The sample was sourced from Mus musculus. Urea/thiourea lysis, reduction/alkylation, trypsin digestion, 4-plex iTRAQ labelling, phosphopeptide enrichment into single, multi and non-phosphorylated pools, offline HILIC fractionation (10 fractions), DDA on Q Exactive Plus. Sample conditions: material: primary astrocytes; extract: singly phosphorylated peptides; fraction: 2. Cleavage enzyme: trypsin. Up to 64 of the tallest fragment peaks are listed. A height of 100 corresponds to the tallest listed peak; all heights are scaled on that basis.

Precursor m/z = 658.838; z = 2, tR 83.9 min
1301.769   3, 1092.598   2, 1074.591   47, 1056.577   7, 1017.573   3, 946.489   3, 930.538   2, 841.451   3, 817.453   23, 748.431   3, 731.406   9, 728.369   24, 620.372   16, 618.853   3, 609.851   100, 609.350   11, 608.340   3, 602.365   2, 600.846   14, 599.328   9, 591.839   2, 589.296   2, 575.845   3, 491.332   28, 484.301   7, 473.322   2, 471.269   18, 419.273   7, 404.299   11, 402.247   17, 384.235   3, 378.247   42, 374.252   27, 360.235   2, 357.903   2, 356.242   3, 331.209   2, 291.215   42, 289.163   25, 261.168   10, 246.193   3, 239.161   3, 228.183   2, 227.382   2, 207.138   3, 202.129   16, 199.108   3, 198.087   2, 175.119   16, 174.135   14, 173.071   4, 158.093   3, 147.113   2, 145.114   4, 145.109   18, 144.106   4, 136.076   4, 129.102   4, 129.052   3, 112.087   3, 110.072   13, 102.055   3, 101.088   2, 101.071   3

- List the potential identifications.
  [iTRAQ4plex]-GSLS[Phospho]QELSK[iTRAQ4plex]
Confidence: firm

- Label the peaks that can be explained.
  609.851 -> p-H3PO4 2+ | 291.215 -> y(1) | 378.247 -> y(2) | 491.332 -> y(3) | 374.252 -> a(3) | 289.163 -> b(2) | 728.369 -> b(6)-H3PO4 | 817.453 -> y(6)-H3PO4 | 145.109 -> cleaved tag | 471.269 -> b(4)-H3PO4 | 402.247 -> b(3) | 620.372 -> y(4) | 202.129 -> b(1) | 174.135 -> a(1) | 261.168 -> a(2) | 731.406 -> y(5)-NH3 | 599.328 -> b(5)-H3PO4 | 841.451 -> b(7)-H3PO4 | 384.235 -> b(3)-H2O | 748.431 -> y(5) | 102.055 -> imm E | 101.071 -> imm Q | 1017.573 -> y(8)-H3PO4 | 473.322 -> y(3)-H2O | 360.235 -> y(2)-H2O | 930.538 -> y(7)-H3PO4 | 602.365 -> y(4)-H2O

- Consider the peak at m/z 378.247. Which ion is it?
  Peak m/z 378.247 -> y(2): the last 2 residues (SK), charge 1+.

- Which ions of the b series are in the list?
  b1, b2 and b3.